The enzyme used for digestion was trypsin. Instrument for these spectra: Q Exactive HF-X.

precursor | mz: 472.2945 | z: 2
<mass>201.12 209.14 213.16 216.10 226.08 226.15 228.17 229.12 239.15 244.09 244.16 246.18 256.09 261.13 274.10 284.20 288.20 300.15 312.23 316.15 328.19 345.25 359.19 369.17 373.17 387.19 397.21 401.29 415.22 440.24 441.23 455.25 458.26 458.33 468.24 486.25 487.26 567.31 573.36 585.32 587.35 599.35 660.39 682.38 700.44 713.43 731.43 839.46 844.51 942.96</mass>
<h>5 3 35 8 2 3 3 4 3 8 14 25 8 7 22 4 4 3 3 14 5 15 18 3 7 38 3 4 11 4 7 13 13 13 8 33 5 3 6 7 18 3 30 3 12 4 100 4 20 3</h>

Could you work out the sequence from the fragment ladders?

The neutral mass of the precursor (m/z 472.2945, 2+) is 942.574 Da.

y series | from C-terminus | start H2O + H+ (19.018):
y2 246.18: +227.16 = a mass that would fit K + V
y3 345.25: +99.07 = V
y4 458.33: +113.08 = L/I
y5 573.36: +115.03 = D
y6 660.39: +87.03 = S
y7 731.43: +71.04 = A
y8 844.51: +113.08 = L/I
Beyond the last y ion, up to the whole peptide (MH+): 99.07 = V

In the b series, reading runs from the N-terminus and begins at a proton (1.007):
b2 213.16: +212.15 = a mass that would fit L/I + V
b3 284.20: +71.04 = A
b5 486.25: +202.05 = a mass that would fit D + S
b6 599.35: +113.10 = L/I
Taking water and the last b ion from MH+ leaves 326.22 = unidentified residues

Reading, N- to C-terminus: VLASDLV<227.16> (unresolved stretches are given as masses). Mass does not tell L from I, so L stands for either.

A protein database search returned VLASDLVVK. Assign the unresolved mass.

- VK: calculated 227.163, observed 227.16
Total: 942.575 Da calculated, 942.574 Da from the precursor.

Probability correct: 99%
Assigned peaks: 213.16 = b2, 228.17 = y2-H2O, 229.12 = internal-DL, 246.18 = y2, 284.20 = b3, 312.23 = internal-LVV, 316.15 = internal-SDL, 345.25 = y3, 387.19 = internal-LASD, 415.22 = internal-SDLV, 458.26 = a5, 458.33 = y4, 468.24 = b5-H2O, 486.25 = b5, 573.36 = y5, 599.35 = b6, 660.39 = y6, 713.43 = y7-H2O, 731.43 = y7, 844.51 = y8